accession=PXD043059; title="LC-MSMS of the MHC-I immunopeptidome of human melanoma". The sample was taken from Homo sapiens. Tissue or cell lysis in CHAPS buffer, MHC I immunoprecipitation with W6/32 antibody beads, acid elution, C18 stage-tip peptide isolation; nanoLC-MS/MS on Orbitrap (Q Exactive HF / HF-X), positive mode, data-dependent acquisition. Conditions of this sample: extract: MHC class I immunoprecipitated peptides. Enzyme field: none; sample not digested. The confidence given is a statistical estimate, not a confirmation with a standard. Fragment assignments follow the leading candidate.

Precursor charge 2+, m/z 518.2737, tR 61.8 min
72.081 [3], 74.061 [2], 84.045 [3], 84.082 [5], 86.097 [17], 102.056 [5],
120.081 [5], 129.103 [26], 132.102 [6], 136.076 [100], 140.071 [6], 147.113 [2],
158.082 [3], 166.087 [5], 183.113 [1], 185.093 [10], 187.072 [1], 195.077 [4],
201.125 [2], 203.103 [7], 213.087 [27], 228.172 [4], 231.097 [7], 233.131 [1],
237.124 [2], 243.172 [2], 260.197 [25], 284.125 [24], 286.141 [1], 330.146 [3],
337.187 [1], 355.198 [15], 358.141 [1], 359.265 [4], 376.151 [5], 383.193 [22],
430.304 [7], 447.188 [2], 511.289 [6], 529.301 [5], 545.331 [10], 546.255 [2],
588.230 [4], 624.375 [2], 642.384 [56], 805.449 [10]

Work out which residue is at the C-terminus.
The residue is leucine or isoleucine (L/I).

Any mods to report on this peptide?
No modifications to list.

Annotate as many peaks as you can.
72.08: imm V; 74.06: imm T; 84.05: imm E-H2O; 84.08: imm K-NH3; 86.10: imm L/I; 102.06: a1; 132.10: y1; 136.08: imm Y; 187.07: internal DA; 203.10: a2; 213.09: b2-H2O; 228.17: internal VK; 231.10: b2; 243.17: y2-NH3; 260.20: y2; 284.13: internal PDA; 286.14: internal DAV; 359.27: y3; 376.15: b3-H2O; 383.19: internal PDAV; 430.30: y4; 447.19: internal YPDA; 511.29: internal PDAVK; 545.33: y5; 588.23: b5-H2O; 624.38: y6-H2O; 642.38: y6; 805.45: y7

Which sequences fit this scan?
ETYPDAVKI (99%)

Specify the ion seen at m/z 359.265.
That peak, m/z 359.265, is y3: the last 3 residues (VKI), charge 1+.

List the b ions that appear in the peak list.
b2.

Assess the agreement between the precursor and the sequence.
The theoretical m/z is 518.2715, which gives an error of +4.3 ppm.